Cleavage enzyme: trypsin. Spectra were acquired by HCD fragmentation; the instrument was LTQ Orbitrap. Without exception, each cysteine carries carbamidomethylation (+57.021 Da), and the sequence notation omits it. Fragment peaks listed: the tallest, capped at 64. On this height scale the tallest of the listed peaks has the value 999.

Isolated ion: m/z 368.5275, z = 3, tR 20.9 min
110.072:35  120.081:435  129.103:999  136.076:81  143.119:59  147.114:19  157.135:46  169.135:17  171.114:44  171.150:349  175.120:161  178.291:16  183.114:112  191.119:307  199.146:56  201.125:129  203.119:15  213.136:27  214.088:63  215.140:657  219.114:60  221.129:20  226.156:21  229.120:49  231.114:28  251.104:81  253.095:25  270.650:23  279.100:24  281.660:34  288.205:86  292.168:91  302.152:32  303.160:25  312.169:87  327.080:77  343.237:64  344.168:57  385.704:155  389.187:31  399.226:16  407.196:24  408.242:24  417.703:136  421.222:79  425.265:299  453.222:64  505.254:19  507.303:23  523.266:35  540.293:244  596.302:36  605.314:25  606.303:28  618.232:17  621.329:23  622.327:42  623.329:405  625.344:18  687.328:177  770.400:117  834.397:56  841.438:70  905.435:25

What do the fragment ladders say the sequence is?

The precursor's neutral mass is 1102.561 Da, given m/z 368.5275 and charge 3+.

Start at 19.018 (water plus a proton) and follow the y series from the C-terminus:
y1 175.120: +156.102 = R
y2 288.205: +113.085 = L/I
y3 425.265: +137.060 = H
y4 540.293: +115.028 = D
y5 687.328: +147.035 = M(+15.99)
y6 834.397: +147.069 = F
y7 905.435: +71.038 = A
Between the last y ion and the whole peptide (MH+): 198.13 = a gap consistent with V + V

Result: [198.13]AFM(+15.99)DHLR, incomplete where a mass is shown. L = Leu or Ile.

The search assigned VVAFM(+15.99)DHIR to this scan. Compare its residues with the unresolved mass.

198.13: VV, 198.137 by calculation
Its calculated mass is 1102.559 Da, and the precursor gives 1102.561.

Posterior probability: 99%
Fragment annotation:
* 175.12 = y1
* 288.21 = y2
* 425.27 = y3
* 213.14 = y3++
* 540.29 = y4
* 270.65 = y4++
* 687.33 = y5
* 344.17 = y5++
* 834.40 = y6
* 417.70 = y6++
* 905.44 = y7
* 453.22 = y7++
* 199.15 = b2
* 408.24 = y3-NH3
* 523.27 = y4-NH3
* 623.33 = y5-CH4SO
* 312.17 = y5-CH4SO++
* 770.40 = y6-CH4SO
* 385.70 = y6-CH4SO++
* 841.44 = y7-CH4SO
* 421.22 = y7-CH4SO++
* 171.15 = a2
* 110.07 = imm H
* 120.08 = imm F